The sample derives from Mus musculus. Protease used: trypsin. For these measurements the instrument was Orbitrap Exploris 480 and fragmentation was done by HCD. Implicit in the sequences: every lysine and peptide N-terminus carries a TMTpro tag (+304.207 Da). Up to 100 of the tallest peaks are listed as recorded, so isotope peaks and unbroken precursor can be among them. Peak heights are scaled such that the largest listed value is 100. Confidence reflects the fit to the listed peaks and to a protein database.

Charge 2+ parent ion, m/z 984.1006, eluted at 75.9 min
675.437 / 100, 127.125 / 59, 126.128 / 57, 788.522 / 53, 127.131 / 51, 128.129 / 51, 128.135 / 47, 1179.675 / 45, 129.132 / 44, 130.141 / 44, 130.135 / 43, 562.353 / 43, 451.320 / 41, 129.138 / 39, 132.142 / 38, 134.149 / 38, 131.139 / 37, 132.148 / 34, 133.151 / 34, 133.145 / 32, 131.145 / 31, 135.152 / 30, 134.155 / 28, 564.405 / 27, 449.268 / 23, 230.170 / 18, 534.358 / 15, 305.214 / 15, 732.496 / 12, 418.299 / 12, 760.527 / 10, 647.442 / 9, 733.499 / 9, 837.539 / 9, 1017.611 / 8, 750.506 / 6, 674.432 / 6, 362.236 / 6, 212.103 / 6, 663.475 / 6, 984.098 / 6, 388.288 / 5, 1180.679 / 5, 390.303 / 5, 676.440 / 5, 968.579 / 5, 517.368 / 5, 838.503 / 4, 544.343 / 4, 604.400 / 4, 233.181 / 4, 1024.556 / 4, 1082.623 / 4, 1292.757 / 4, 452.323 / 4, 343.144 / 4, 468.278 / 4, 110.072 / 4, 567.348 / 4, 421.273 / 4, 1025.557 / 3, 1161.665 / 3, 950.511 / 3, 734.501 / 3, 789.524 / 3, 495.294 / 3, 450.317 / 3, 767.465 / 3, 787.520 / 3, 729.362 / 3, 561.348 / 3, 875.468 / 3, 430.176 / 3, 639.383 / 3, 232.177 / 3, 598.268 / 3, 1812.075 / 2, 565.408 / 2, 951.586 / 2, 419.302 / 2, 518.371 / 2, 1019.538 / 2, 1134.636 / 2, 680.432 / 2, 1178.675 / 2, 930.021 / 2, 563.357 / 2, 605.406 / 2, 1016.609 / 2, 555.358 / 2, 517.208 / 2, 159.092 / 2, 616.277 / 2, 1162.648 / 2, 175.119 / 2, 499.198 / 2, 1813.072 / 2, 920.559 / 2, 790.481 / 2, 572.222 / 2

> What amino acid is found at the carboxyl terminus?
That is lysine (K).

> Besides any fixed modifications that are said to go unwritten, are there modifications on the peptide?
Nope.

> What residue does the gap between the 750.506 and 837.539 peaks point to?
They sit 87.033 apart, and that matches serine (S) (residue mass 87.032).

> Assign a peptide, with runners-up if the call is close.
1. GSILIPNMSSVLK, 99%

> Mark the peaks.
y1 = 451.320 | y2 = 564.405 | y3 = 663.475 | y4 = 750.506 | y5 = 837.539 | y6 = 968.579 | y7 = 1082.623 | y8 = 1179.675 | y9 = 1292.757 | b1 = 362.236 | b2 = 449.268 | b3 = 562.353 | b4 = 675.437 | b5 = 788.522 | y4-H2O = 732.496 | y8-H2O = 1161.665 | y8-NH3 = 1162.648 | b3-H2O = 544.343 | a2 = 421.273 | a3 = 534.358 | a4 = 647.442 | a5 = 760.527 | precursor^2 = 984.098 | internal PN = 212.103 | internal PNM = 343.144 | internal PNMS = 430.176 | internal PNMSS = 517.208 | internal PNMSSV = 616.277 | cleaved tag = 305.214 | reporter ion = 126.128 | reporter ion = 127.125 | reporter ion = 127.131 | reporter ion = 128.129 | reporter ion = 128.135 | reporter ion = 129.132 | reporter ion = 129.138 | reporter ion = 130.135 | reporter ion = 130.141 | reporter ion = 131.139 | reporter ion = 131.145 | reporter ion = 132.142 | reporter ion = 132.148 | reporter ion = 133.145 | reporter ion = 133.151 | reporter ion = 134.149 | reporter ion = 134.155 | reporter ion = 135.152 | y1 M+1 = 452.323 | b3 M+1 = 563.357 | y2 M+1 = 565.408 | b4 M+1 = 676.440 | y4-H2O M+1 = 733.499 | y4-H2O M+2 = 734.501 | b5 M+1 = 789.524 | y8 M+1 = 1180.679
Probably mixed in: YVISAIPPALGMK (2+), giving b2 = 567.348 | y3 = 639.383 | b3 = 680.432 | b4 = 767.465 | b5 = 838.503 | y6 = 920.559 | b6 = 951.586 | y7 = 1017.611